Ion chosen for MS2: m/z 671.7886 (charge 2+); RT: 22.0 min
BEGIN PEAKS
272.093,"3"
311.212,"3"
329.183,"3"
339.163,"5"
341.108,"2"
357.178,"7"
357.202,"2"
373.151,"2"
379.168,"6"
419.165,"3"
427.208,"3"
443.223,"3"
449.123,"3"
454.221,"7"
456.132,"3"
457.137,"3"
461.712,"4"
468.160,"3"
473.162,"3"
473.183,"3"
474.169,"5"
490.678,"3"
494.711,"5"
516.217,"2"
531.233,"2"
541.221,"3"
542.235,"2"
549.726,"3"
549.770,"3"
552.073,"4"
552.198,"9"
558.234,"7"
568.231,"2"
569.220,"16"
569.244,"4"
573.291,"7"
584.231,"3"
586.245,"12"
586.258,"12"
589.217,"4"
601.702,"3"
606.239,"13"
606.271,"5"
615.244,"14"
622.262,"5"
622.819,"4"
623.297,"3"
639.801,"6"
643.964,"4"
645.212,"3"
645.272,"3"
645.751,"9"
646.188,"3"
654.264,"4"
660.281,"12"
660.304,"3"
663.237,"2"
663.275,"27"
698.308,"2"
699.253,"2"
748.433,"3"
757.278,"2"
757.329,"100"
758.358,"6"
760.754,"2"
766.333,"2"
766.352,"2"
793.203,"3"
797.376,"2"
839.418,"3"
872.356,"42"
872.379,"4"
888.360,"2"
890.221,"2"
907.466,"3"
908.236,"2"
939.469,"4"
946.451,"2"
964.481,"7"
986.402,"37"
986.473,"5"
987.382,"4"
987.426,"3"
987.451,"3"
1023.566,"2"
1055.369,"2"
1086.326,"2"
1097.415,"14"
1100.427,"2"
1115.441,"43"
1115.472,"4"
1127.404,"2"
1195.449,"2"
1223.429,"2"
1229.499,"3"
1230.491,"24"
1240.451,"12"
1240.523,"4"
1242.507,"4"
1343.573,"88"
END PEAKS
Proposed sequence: INENDPEY[Phospho]IR
Estimated confidence: almost certain, 99%
Modified residues: phosphorylation on Y8 | Molecular formula: C54H84N15O23P | Theoretical neutral mass: 1341.5602 Da | Precursor error: +1.8 ppm | Bonds covered: 8 of 9 | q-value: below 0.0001 | From protein: Gamma-adducin (ADD3, Q9UEY8) | Location: 28-37 | Stretches of unproven order: I9-R10
Fragment annotation:
a3	329.183
b3-H2O	339.163
b3	357.178
y5^2+	379.168
internal NEND	473.162
y3	531.233
y8^2+	558.234
b5-H2O	568.231
b5-NH3	569.220
b5	586.245
y9-H2O^2+	606.239
y9^2+	615.244
y4	660.281
p-NH3^2+	663.275
y5	757.329
y6	872.356
y7	986.402
b8	1055.369
y8-H2O	1097.415
y8	1115.441
y9	1229.499

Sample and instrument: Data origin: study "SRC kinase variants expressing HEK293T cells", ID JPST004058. The specimen is from Homo sapiens. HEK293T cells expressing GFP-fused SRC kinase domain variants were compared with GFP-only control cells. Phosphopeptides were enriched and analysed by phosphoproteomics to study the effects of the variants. Conditions of this sample: strain: HEK293T; material: cell lysate; extract: TiO2 phosphopeptide enrichment. Proteins were cut into peptides with trypsin.